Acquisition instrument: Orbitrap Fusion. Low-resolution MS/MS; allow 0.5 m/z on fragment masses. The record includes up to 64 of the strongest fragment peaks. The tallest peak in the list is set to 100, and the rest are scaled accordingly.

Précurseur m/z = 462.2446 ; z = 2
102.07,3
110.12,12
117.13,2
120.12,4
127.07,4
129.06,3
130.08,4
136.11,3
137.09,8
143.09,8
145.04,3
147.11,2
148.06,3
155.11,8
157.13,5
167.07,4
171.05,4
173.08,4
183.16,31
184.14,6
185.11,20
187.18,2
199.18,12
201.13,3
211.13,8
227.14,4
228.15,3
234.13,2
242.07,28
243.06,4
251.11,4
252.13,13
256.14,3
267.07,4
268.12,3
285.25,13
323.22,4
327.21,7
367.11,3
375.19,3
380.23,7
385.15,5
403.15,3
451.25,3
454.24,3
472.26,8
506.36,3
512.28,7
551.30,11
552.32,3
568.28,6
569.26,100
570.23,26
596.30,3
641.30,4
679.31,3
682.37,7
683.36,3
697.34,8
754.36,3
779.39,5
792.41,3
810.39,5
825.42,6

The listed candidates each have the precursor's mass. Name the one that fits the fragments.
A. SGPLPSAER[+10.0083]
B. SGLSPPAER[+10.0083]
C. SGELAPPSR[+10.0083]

Selected: A, SGPLPSAER[+10.0083]. b and y ions with a match: 9 for A, 5 for B and 4 for C.

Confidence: 0.99
Fragment matches:
185.11: y1
385.15: y3
472.26: y4
569.26: y5
285.25: y5++
682.37: y6
779.39: y7
145.04: b2
242.07: b3
167.07: y1-H2O
454.24: y4-H2O
551.30: y5-H2O
127.07: b2-H2O
117.13: a2
327.21: a4
570.23: y5 M+1
683.36: y6 M+1